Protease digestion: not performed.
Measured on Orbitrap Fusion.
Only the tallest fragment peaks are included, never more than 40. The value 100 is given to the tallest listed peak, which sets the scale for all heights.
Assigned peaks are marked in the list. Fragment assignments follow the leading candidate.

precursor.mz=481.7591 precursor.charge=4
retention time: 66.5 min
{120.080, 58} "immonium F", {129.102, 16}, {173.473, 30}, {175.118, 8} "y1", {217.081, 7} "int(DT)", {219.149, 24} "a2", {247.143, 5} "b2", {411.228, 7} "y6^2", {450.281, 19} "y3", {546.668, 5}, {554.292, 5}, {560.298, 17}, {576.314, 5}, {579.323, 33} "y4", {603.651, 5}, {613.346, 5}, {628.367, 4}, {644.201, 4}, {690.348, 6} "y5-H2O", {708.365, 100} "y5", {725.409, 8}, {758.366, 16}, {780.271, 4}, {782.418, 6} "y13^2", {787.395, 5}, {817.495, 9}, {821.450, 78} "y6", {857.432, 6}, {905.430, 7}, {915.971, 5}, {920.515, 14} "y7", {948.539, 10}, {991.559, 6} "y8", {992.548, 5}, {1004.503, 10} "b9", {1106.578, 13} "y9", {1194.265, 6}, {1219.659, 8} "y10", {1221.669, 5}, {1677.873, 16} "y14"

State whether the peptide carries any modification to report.
Modifications to report: none.

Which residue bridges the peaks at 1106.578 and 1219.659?
The difference is 113.081, which corresponds to leucine or isoleucine (L/I), residue mass 113.084.

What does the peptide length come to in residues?
Residues: 16.

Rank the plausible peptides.
VFNDTKLDAVLEEFKR (confidence 99%)